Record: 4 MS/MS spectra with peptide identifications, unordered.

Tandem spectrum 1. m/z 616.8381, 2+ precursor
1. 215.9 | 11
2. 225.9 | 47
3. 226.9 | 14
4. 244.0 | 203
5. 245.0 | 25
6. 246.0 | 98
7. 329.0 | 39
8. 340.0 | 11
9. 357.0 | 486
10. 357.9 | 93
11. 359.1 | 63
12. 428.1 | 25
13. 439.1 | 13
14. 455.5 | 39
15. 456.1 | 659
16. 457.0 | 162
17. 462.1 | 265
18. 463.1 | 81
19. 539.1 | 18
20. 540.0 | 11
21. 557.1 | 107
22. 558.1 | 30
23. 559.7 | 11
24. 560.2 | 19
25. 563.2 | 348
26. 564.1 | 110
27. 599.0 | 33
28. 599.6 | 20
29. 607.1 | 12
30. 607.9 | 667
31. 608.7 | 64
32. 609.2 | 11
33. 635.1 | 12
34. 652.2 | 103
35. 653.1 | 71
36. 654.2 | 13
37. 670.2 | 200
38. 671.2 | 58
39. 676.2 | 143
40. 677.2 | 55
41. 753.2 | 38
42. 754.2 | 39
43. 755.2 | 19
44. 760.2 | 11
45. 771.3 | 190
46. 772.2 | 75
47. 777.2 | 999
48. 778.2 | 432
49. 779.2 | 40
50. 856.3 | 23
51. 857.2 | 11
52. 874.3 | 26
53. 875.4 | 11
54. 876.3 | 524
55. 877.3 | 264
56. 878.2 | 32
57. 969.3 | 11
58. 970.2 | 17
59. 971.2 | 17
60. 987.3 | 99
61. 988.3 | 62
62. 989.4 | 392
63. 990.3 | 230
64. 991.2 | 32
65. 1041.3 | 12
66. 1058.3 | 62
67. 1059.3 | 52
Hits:
1) NELVTLTCLAR: 99%
Elemental formula: C52H93N15O17S
Annotation:
m/z 225.9: b2-H2O+
m/z 244.0: b2+
m/z 246.0: y2+
m/z 329.0: a3+
m/z 357.0: b3+
m/z 357.9: b3+ isotope
m/z 359.1: y3+
m/z 428.1: a4+
m/z 456.1: b4+
m/z 457.0: b4+ isotope
m/z 462.1: y4+
m/z 463.1: y4+ isotope
m/z 557.1: b5+
m/z 558.1: b5+ isotope
m/z 563.2: y5+
m/z 564.1: y5+ isotope
m/z 607.9: parent-H2O++
m/z 652.2: b6-H2O+
m/z 670.2: b6+
m/z 671.2: b6+ isotope
m/z 676.2: y6+
m/z 677.2: y6+ isotope
m/z 753.2: b7-H2O+
m/z 754.2: b7-NH3+
m/z 755.2: b7-NH3+ isotope
m/z 771.3: b7+
m/z 772.2: b7+ isotope
m/z 777.2: y7+
m/z 778.2: y7+ isotope
m/z 856.3: b8-H2O+
m/z 874.3: b8+
m/z 875.4: b8+ isotope
m/z 876.3: y8+
m/z 877.3: y8+ isotope
m/z 987.3: b9+
m/z 988.3: b9+ isotope
m/z 989.4: y9+
m/z 990.3: y9+ isotope
m/z 1058.3: b10+
m/z 1059.3: b10+ isotope

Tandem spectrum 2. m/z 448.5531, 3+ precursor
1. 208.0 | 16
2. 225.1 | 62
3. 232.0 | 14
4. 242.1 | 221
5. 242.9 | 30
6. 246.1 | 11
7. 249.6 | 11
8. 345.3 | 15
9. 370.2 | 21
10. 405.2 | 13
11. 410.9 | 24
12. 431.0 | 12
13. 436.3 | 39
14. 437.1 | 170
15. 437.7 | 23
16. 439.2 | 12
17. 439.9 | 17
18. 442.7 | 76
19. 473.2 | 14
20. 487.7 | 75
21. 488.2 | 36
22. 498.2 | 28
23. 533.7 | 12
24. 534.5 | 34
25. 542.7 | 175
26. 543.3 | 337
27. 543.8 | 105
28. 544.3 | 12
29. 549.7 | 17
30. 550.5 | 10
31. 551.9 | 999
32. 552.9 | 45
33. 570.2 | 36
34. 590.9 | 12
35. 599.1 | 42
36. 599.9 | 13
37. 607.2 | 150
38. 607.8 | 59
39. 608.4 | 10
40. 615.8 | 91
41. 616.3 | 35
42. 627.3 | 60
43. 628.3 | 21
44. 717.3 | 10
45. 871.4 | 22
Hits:
1) LQQCPFEDHVK: 99%
Elemental formula: C59H90N16O18S
Annotation:
m/z 225.1: b2-NH3+
m/z 242.1: b2+
m/z 370.2: b3+
m/z 436.3: y7++
m/z 442.7: parent-H2O+++
m/z 487.7: y8++
m/z 498.2: y4+
m/z 542.7: y9-H2O++
m/z 551.9: y9++
m/z 570.2: b5+
m/z 599.1: b10++
m/z 607.2: y10-NH3++ or y10-H2O++
m/z 615.8: y10++
m/z 627.3: y5+
m/z 628.3: y5+ isotope
m/z 717.3: b6+
m/z 871.4: y7+

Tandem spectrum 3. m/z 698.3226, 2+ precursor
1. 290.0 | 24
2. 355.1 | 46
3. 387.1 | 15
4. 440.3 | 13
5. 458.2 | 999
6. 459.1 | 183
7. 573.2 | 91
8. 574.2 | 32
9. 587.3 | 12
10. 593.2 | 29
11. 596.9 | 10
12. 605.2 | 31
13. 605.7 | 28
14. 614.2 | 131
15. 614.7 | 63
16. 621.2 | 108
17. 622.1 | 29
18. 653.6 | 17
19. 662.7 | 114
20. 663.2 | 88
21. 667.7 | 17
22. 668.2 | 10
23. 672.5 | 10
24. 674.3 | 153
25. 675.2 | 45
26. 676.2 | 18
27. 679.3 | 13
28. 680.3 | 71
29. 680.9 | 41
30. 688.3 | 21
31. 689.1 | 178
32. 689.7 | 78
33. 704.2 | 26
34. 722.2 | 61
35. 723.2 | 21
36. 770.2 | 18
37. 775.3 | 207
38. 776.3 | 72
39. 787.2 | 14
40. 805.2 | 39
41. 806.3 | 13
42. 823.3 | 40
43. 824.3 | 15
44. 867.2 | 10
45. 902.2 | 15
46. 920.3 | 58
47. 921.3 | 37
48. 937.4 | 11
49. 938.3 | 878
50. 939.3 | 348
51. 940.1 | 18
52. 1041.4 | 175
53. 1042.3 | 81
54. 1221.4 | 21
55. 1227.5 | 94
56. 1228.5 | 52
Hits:
1) APWCYTTDPSVR: 99%
Elemental formula: C62H90N16O19S
Annotation:
m/z 355.1: b3+
m/z 458.2: y4+
m/z 459.1: y4+ isotope
m/z 573.2: y5+
m/z 574.2: y5+ isotope
m/z 593.2: a5+
m/z 605.2: y10-H2O++
m/z 614.2: y10++
m/z 621.2: b5+
m/z 622.1: b5+ isotope
m/z 662.7: y11++
m/z 674.3: y6+
m/z 675.2: y6+ isotope
m/z 689.1: parent-H2O++
m/z 704.2: b6-H2O+
m/z 722.2: b6+
m/z 723.2: b6+ isotope
m/z 775.3: y7+
m/z 776.3: y7+ isotope
m/z 805.2: b7-H2O+
m/z 806.3: b7-H2O+ isotope
m/z 823.3: b7+
m/z 824.3: b7+ isotope
m/z 920.3: b8-H2O+
m/z 938.3: y8+ or b8+
m/z 1041.4: y9+
m/z 1042.3: y9+ isotope
m/z 1221.4: b11+
m/z 1227.5: y10+
m/z 1228.5: y10+ isotope

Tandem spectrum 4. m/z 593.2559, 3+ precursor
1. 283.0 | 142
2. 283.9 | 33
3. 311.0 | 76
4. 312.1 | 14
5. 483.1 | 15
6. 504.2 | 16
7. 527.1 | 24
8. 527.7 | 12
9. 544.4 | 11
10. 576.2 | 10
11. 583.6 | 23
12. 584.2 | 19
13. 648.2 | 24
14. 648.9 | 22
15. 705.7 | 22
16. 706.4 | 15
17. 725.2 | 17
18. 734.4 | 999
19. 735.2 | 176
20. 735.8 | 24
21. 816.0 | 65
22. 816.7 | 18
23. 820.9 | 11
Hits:
1) FYGDEISFSCHETSR: 90%
Elemental formula: C77H108N20O27S
Annotation:
m/z 283.0: a2+
m/z 311.0: b2+
m/z 527.1: y9++
m/z 583.6: y10++
m/z 648.2: y11++
m/z 705.7: y12++
m/z 734.4: y13++
m/z 816.0: y14++

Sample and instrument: The sample analysed here came from Homo sapiens. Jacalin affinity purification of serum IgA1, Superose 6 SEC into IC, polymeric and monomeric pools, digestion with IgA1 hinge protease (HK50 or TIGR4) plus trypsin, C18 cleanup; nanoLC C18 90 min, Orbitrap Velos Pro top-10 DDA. Enzyme used for proteolysis: trypsin. Analysis was carried out on LTQ Orbitrap Velos. Fragments were measured at unit resolution, so match them within 0.5 m/z.